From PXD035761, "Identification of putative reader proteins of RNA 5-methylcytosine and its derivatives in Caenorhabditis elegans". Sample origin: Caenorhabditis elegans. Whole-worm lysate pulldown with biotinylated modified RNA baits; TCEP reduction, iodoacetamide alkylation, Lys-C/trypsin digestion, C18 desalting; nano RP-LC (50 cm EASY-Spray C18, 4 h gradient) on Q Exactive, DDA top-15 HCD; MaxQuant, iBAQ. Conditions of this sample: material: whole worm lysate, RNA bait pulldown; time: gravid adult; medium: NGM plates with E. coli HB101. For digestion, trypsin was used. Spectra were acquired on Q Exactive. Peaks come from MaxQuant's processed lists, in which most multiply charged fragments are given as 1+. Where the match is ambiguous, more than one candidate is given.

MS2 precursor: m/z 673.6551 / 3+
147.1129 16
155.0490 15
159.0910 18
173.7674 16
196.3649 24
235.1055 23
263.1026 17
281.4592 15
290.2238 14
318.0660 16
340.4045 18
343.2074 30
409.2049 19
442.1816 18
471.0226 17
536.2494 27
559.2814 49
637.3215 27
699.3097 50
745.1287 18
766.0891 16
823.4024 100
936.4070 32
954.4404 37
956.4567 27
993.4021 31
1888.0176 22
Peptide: [Delta:H(2)C(2)]-DLSHGYPSAIEWVEFDK
Posterior probability: 0.35
Competing matches: none
Measured neutral mass: 2017.943 Da
Ions assigned:
y1 147.1129
y3 409.2049
y5 637.3215
y6 823.4024
b5 536.2494
b6 699.3097
b9 954.4404
internal-FD 263.1026
Imm-W 159.0910